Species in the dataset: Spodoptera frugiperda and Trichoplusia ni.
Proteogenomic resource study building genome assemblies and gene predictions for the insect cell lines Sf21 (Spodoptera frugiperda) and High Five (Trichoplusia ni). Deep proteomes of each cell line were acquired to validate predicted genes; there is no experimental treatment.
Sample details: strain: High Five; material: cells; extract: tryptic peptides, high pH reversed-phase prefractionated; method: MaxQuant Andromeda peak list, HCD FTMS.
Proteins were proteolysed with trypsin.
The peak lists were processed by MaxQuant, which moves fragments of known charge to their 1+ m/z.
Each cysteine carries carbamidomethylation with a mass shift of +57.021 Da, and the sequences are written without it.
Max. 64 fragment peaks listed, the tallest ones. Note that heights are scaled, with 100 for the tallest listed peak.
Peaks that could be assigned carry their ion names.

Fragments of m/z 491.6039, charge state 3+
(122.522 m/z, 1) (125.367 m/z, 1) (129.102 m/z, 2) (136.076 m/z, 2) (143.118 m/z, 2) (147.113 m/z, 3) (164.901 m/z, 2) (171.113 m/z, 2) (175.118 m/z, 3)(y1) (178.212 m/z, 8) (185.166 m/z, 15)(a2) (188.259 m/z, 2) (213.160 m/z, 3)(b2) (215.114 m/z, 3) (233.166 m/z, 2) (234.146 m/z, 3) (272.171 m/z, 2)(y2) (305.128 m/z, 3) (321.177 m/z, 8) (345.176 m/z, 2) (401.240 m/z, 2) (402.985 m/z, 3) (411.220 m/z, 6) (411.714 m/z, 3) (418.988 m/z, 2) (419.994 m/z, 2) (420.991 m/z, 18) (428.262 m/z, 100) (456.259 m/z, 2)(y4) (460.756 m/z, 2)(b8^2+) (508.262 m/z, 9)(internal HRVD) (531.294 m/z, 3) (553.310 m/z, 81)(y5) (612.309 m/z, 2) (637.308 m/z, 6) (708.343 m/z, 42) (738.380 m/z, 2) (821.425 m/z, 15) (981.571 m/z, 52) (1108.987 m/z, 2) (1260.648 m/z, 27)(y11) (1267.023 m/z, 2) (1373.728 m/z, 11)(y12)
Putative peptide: VLAEHRVDPPSPR, 0.90 / VLAEHRDVPPSPR, 0.05
The peaks leave doubt about the order of one residue pair.
Calculated mass: 1471.7896 Da
Bond coverage: 6 of 12
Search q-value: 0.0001
Order not shown by the fragments: A3-D8, P10-S11